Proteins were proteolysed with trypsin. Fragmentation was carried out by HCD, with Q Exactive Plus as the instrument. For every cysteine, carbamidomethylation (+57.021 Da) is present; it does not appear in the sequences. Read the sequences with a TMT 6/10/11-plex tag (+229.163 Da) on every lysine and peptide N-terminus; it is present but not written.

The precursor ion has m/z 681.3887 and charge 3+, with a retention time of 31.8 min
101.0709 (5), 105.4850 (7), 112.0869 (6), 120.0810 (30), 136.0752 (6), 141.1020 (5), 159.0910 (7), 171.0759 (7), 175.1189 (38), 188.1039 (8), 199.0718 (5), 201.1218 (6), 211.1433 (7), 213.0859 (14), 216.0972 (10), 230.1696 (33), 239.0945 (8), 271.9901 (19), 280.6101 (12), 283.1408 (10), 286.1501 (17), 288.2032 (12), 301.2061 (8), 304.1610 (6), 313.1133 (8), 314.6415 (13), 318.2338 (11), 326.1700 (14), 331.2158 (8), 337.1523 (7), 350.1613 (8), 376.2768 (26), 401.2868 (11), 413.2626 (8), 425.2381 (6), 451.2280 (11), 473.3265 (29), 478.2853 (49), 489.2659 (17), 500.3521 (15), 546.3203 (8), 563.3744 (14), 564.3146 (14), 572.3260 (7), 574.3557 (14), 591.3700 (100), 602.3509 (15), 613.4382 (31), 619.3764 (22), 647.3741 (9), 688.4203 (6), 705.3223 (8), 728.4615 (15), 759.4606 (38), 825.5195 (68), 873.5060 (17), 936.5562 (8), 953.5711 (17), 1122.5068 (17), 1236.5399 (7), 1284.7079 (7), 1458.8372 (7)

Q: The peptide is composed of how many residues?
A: It contains 16 residues.

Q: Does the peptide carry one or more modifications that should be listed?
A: No, there is none to report.

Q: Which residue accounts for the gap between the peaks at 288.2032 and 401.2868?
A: gap=113.0836; residue=leucine or isoleucine (L/I); residue mass=113.0841

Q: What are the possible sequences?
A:
  TFLPANTDQPDIVLLR (confident, 99%)

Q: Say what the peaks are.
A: y1+ (175.1189); y2+ (288.2032); y3+ (401.2868); y4+ (500.3521); y5+ (613.4382); y6+ (728.4615); y7+ (825.5195); y7++ (413.2626); y8+ (953.5711); b1+ (331.2158); b2+ (478.2853); b3+ (591.3700); b4+ (688.4203); b5+ (759.4606); b6+ (873.5060); y8-NH3+ (936.5562); a3+ (563.3744); internal NT-CO (188.1039); internal LP (211.1433); internal PD (213.0859); internal NT (216.0972); internal PAN (283.1408); internal PDI (326.1700); internal PDIV (425.2381); imm Q (101.0709); imm R-NH3 (112.0869); imm F (120.0810); whole tag (230.1696)

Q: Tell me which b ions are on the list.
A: b1, b2, b3, b4, b5 and b6.

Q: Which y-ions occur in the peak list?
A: y1, y2, y3, y4, y5, y6, y7 and y8.

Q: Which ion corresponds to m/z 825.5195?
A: The identity of the m/z 825.5195 peak is y7+: the last 7 residues (PDIVLLR), charge 1+.

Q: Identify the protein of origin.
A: Protein transport protein Sec31A (SEC31A, Q5F3X8), residues 774 to 789.